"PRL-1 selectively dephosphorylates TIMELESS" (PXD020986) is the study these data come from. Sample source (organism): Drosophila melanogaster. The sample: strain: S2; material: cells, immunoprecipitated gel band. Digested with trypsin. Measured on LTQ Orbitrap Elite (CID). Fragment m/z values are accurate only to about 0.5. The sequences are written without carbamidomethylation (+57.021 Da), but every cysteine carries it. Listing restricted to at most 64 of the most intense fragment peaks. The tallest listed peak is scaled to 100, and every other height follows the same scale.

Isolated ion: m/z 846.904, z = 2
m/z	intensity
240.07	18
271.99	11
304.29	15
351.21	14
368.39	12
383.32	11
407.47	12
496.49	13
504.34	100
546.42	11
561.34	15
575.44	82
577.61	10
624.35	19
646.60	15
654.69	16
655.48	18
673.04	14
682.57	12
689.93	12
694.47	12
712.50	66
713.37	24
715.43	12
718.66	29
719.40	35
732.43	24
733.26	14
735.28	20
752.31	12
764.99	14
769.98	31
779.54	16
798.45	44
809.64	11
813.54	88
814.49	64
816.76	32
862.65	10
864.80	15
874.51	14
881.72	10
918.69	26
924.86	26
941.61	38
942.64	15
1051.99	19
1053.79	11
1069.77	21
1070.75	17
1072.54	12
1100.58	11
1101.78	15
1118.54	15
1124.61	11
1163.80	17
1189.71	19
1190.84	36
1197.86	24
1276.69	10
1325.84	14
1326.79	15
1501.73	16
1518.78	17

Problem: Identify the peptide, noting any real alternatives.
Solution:
1) (pyro)-QQQQQQQTHASLER - 0.99

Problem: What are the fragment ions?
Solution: 240.07 -> b2; 304.29 -> y2; 351.21 -> b3-17; 368.39 -> b3; 407.47 -> y7^2+; 504.34 -> y4; 575.44 -> y5; 624.35 -> b5; 694.47 -> y6-18; 712.50 -> y6; 713.37 -> y6 isotope; 752.31 -> b6; 813.54 -> y7; 941.61 -> y8; 942.64 -> y8 isotope; 1069.77 -> y9; 1070.75 -> y9 isotope; 1100.58 -> b9-18; 1118.54 -> b9; 1189.71 -> b10; 1197.86 -> y10; 1276.69 -> b11; 1325.84 -> y11; 1501.73 -> b13-17; 1518.78 -> b13